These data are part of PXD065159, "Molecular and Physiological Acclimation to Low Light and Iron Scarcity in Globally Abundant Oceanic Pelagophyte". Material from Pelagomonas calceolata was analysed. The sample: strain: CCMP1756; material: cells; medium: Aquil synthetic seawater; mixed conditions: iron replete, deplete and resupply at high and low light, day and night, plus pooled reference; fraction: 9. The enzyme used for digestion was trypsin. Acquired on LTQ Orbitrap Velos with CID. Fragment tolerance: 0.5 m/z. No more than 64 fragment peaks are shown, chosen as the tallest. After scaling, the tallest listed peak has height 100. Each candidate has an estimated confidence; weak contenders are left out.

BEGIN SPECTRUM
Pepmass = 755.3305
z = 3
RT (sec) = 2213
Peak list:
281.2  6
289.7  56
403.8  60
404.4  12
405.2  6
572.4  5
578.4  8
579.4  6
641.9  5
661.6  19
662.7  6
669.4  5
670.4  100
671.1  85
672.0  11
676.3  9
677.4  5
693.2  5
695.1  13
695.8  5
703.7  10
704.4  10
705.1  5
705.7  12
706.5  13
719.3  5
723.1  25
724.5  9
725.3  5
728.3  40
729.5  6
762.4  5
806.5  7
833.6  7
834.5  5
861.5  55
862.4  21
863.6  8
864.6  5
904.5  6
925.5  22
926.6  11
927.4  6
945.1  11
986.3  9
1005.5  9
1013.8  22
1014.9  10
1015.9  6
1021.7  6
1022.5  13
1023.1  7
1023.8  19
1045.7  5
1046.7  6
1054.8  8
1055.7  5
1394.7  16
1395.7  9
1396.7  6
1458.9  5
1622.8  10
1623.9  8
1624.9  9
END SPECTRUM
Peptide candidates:
1. [+229.1629]-M[+15.9949]C[+57.0215]VC[+57.0215]EPGYTDIDC[+57.0215]SRR: 90%
Modifications: a TMT 6/10/11-plex tag on the N-terminus, oxidation on M1, carbamidomethylation on C2, carbamidomethylation on C4 and carbamidomethylation on C13
Elemental formula: C87[13C]4H147N26[15N]O32S4
Calculated monoisotopic mass: 2262.9693 Da
Share of listed intensity explained: 34%
Backbone bonds with an ion: 5 of 15
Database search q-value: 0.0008
Measured neutral mass: 2262.970 Da
Fragment annotation: y4²⁺ 289.7, y6²⁺ 403.8, y4 578.4, y11²⁺ 670.4, y5-NH3 676.3, y5-NH3 iso1 677.4, y5 693.2, y6 806.5, y7-NH3 904.5, b5 925.5, b5 iso1 926.6, y8-NH3 or b6-NH3 1005.5, b6 or y8 1022.5, b15²⁺ 1045.7